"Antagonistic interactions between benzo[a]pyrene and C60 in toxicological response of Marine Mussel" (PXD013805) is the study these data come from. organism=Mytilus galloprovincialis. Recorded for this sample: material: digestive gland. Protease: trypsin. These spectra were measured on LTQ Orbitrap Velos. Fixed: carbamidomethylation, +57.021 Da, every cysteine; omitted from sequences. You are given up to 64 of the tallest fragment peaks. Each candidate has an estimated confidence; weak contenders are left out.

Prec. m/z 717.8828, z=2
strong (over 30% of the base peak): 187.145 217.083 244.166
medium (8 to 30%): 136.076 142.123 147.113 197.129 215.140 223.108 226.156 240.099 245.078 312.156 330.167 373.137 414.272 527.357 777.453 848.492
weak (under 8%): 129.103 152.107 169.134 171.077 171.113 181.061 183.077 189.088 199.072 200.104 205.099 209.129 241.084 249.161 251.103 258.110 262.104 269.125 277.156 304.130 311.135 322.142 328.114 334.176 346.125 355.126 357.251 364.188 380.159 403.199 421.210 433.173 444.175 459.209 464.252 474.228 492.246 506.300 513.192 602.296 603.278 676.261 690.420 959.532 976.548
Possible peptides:
1. LTDEQASYLGLPK: confident
Chemical formula: C64H103N15O22; Theoretical neutral mass: 1433.7402 Da; Mass error: +7.5 ppm; Bond coverage: 11 of 12; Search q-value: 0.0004; Protein match: Adenosylhomocysteinase (MGAL_10B091492, A0A8B6DSL8); Residues: 410-422; Taxon: Mytilus galloprovincialis; Order not fixed by the main ion series: L1-T2
Ions assigned:
129.103: y1-H2O+
136.076: immonium Y
147.113: y1+
171.113: internal-LG
187.145: a2+
189.088: internal-TD-CO
197.129: b2-H2O+
199.072: internal-TD-H2O
200.104: internal-QA
215.140: b2+
217.083: internal-TD
223.108: internal-SY-CO
226.156: y2-H2O+
240.099: internal-EQ-H2O
244.166: y2+
245.078: internal-DE
249.161: internal-YL-CO
251.103: internal-SY
258.110: internal-EQ
277.156: internal-YL
304.130: internal-ASY-H2O
312.156: b3-H2O+
322.142: internal-ASY
328.114: internal-TDE-H2O
330.167: b3+
334.176: internal-YLG
346.125: internal-TDE
355.126: internal-DEQ-H2O
357.251: y3+
364.188: internal-SYL
373.137: internal-DEQ
414.272: y4+
421.210: internal-SYLG
444.175: internal-DEQA
459.209: b4+
527.357: y5+
602.296: y11-NH3++
690.420: y6+
777.453: y7+
848.492: y8+
976.548: y9+